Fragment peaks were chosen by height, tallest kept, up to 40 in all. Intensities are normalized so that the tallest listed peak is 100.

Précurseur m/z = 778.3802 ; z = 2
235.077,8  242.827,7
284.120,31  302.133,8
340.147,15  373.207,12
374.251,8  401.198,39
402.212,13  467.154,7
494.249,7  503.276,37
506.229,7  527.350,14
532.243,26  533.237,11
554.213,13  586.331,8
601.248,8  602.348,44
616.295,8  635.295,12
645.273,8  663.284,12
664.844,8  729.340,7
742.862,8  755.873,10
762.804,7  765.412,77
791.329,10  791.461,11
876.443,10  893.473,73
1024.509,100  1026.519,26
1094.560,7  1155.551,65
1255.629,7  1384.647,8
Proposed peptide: ATEVMMQYVENLK (99%)
Elemental formula: C67H110N16O22S2 | Monoisotopic mass: 1554.7422 Da | Share of listed intensity explained: 70% | Bond coverage: 8 of 12 | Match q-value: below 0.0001 | From protein: Inositol 1,4,5-triphosphate receptor associated 1 (IRAG1, Q9Y6F6) | Residues whose order the peaks leave open: T2-E3, E10-K13
Assignments:
y8: 1024.509
y6: 765.412
y7: 893.473
y9: 1155.551
y5: 602.348
b4: 401.198
y4: 503.276
b3-18: 284.120
b5: 532.243
a4: 373.207
b6: 663.284
b7: 791.329
y7-17: 876.443
b6-18: 645.273
y12^2: 742.862
b3: 302.133

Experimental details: Organism: Homo sapiens. Sample details: material: esophagogastric junction tissue. Enzyme used for proteolysis: trypsin. These spectra were measured on autoflex.